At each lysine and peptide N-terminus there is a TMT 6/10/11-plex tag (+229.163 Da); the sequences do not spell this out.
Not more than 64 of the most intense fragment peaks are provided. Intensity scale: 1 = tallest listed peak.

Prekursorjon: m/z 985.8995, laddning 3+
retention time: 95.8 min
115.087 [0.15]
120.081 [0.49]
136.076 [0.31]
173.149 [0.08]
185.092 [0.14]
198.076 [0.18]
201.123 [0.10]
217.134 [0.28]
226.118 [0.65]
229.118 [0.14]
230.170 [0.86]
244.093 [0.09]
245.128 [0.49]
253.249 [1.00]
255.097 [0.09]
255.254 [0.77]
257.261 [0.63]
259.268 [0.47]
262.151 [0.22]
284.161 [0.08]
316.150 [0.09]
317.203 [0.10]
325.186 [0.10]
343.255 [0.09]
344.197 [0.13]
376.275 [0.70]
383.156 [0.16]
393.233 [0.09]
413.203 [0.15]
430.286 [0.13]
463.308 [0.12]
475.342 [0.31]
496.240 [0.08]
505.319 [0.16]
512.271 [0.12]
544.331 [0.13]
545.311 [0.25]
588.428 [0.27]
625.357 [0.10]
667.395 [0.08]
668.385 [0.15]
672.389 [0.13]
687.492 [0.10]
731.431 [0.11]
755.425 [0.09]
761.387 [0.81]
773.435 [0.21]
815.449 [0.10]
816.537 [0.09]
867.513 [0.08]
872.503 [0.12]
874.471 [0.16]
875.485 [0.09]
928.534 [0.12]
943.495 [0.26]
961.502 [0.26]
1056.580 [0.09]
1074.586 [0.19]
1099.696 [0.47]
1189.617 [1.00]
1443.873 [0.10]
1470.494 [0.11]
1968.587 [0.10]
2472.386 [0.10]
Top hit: ISDTDISLDPQVPFVPSVEVLVK
Conf.: 0.99
Modifications: only the fixed ones; Calculated monoisotopic mass: 2954.6622 Da; Mass error: +4.9 ppm; Backbone bonds with an ion: 14 of 22; Organism: Pisum sativum; Measured neutral mass: 2954.677 Da
Fragment assignments: {"b9": 1189.617, "whole tag": 230.170, "b5": 761.387, "y1": 376.275, "immonium F": 120.081, "y8": 1099.696, "y2": 475.342, "y3": 588.428, "b7": 961.502, "b7-H2O": 943.495, "b3": 545.311, "b8": 1074.586, "b6": 874.471, "internal SLDP": 413.203, "internal VPF": 344.197, "b2": 430.286, "internal PSVEV": 512.271, "internal PSVEVL": 625.357, "y4": 687.492, "internal PQV": 325.186, "b1": 343.255, "y5": 816.537, "internal DIS": 316.150, "b8-H2O": 1056.580, "internal VPS": 284.161}

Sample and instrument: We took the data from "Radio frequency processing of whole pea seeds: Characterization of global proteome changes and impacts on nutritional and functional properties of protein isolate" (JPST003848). Sampled organism(s): Lathyrus oleraceus subsp. oleraceus. Proteins were digested with trypsin. These spectra were measured on Q Exactive.